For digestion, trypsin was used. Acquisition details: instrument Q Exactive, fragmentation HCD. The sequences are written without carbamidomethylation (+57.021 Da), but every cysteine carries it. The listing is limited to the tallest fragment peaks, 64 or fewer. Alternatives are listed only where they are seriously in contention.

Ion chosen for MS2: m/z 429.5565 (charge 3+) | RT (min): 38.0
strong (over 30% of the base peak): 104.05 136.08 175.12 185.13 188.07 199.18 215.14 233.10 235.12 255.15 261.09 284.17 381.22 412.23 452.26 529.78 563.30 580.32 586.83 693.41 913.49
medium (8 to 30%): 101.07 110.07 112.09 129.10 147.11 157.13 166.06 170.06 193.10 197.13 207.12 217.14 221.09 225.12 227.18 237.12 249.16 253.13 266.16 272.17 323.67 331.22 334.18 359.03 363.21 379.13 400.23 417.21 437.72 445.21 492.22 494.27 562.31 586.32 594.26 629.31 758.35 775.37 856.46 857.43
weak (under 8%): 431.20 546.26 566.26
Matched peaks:
y1 147.11
y2 284.17
y3 381.22
y4 452.26
y5 580.32
y6 693.41
y7 856.46
y8 913.49
b2 261.09
b4 431.20
b5 594.26
y1-H2O 129.10
y2-H2O 266.16
y3-H2O 363.21
y5-NH3 563.30
a2 233.10
a5 566.26
int. IGY 334.18
immonium Q 101.07
immonium M 104.05
immonium H 110.07
immonium Y 136.08
Interpretation: MEIGYIQAPHK
Confidence in the match: firm
Monoisotopic mass: 1285.6489 Da
Precursor mass error: -0.9 ppm
Explained intensity: 42%
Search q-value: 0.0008